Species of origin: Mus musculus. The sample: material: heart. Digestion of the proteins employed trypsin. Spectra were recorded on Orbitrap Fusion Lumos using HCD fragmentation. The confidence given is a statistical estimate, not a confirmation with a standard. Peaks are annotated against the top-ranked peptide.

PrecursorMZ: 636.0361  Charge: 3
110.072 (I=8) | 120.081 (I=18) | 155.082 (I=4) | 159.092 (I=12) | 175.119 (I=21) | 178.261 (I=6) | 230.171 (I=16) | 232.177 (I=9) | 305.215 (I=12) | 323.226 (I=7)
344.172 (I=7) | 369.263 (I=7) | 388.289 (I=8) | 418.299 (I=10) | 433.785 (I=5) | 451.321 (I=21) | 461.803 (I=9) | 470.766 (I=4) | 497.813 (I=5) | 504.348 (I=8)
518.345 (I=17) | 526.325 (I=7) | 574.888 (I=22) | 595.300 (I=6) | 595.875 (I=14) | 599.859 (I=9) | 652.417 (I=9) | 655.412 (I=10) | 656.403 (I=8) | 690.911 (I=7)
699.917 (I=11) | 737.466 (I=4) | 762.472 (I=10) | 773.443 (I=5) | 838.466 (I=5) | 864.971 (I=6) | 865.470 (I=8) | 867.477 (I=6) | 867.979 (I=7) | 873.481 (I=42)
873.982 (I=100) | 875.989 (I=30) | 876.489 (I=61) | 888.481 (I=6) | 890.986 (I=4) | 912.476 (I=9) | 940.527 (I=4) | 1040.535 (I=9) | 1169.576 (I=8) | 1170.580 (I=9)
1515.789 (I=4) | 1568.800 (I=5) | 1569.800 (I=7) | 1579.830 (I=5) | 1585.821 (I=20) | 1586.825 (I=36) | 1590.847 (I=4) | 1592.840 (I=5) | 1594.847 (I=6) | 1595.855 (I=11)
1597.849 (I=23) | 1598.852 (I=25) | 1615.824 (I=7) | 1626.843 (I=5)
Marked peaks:
175.119: y1 +R
595.300: y4 +SFW
912.476: y7 +GFL
1040.535: y8 +Q
1169.576: y9 +E
369.263: b1^2 +(tmtpro)-K(tmtpro)
433.785: b2^2 +E
497.813: b3^2 +Q
526.325: b4^2 +G
599.859: b5^2 +F
656.403: b6^2 +L
699.917: b7^2 +S
344.172: y2-NH3
690.911: b7-H2O^2
120.081: immonium F
159.092: immonium W
305.215: whole tag
1170.580: y9+i
Rank 1: (tmtpro)-K(tmtpro)EQGFLSFWR - very strong, 99%
Calculated mass: 1905.0758 Da
Share of listed intensity explained: 21%
From protein: ADP/ATP translocase 1 (Slc25a4, P48962)
Protein positions: 63-72
Species: Mus musculus
Measured neutral mass: 1905.086 Da
Residues whose order the peaks leave open: F8-W9